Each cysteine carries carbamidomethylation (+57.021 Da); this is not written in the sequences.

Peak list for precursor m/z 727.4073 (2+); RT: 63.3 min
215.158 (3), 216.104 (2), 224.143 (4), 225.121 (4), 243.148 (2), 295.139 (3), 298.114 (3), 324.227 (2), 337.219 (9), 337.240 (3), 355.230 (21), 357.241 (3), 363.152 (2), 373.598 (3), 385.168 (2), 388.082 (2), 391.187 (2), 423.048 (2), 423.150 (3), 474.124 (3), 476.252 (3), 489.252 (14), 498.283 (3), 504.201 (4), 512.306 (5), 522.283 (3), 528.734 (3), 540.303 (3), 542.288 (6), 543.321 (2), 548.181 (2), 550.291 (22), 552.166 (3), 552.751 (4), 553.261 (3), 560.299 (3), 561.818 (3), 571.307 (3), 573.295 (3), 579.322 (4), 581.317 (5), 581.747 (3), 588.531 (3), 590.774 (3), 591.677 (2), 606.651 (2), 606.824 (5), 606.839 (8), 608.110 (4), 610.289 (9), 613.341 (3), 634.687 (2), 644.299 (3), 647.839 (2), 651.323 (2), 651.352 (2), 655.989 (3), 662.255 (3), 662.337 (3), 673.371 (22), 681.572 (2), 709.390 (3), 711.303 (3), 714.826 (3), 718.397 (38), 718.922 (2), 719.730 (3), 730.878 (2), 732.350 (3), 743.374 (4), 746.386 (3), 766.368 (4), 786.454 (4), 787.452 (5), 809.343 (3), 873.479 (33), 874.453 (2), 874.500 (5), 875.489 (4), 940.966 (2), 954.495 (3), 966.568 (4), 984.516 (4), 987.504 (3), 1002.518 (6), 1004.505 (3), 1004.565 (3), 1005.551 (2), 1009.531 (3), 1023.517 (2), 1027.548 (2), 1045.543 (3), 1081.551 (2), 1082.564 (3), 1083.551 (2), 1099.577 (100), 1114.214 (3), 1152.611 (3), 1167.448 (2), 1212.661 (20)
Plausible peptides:
#1 QIIPESLLAWQR, 99%
Mods: none
Theoretical neutral mass: 1452.8089 Da
Error: -6.1 ppm
Bonds covered: 7 of 11
Residues the ladder does not order: Q1-I2, L8-A9, W10-R12
Annotation: 225.12 = b(2)-NH3, 324.23 = internal IIP, 337.22 = b(3)-H2O, 355.23 = b(3), 489.25 = y(3), 550.29 = y(9)²⁺, 606.84 = y(10)²⁺, 651.32 = b(6)-NH3, 673.37 = y(5), 718.40 = precursor-H2O²⁺, 786.45 = y(6), 873.48 = y(7), 984.52 = y(8)-H2O, 1002.52 = y(8), 1099.58 = y(9), 1212.66 = y(10)

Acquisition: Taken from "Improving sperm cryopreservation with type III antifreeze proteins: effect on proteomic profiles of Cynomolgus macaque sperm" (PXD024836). Recorded for this sample: organism: Macaca fascicularis; material: sperm. Protease used: trypsin. Acquisition instrument: timsTOF Pro.